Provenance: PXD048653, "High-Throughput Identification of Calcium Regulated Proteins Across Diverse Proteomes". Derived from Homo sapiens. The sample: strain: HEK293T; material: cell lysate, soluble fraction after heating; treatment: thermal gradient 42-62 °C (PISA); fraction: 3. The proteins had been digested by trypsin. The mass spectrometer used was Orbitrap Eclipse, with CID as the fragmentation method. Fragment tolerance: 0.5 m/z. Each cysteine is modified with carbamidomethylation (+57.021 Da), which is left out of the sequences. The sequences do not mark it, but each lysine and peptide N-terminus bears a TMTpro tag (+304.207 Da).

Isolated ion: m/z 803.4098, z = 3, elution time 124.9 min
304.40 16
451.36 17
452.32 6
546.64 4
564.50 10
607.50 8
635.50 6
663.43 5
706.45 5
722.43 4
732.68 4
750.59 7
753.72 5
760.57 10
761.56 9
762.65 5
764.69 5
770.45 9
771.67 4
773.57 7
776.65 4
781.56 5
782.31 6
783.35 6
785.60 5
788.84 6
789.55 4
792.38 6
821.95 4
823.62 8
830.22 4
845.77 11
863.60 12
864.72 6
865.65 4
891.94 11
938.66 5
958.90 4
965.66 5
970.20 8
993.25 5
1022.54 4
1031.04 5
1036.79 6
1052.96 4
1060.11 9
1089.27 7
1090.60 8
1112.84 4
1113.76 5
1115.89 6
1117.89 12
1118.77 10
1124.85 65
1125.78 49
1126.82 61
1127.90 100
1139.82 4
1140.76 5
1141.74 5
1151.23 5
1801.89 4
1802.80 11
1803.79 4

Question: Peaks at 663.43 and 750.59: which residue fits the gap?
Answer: The gap is 87.16, which matches serine (S), residue mass 87.03.

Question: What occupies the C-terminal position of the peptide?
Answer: Arginine, R.

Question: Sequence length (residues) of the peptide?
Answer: Peptide length = 16 residues.

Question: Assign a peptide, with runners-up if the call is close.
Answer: GMGLSMGTMICGWDKR
Est. probability: 0.99
Competing matches: none in contention

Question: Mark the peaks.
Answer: 607.50 (y(2)) | 304.40 (y(2)^2+) | 965.66 (y(5)) | 764.69 (y(10)^2+) | 830.22 (y(11)^2+) | 958.90 (y(14)^2+) | 663.43 (b(4)) | 750.59 (b(5)) | 938.66 (b(7)) | 1801.89 (b(14)) | 1117.89 (b(15)^2+) | 732.68 (b(5)-H2O) | 863.60 (b(6)-H2O) | 635.50 (a(4)) | 864.72 (b(6)-H2O isotope)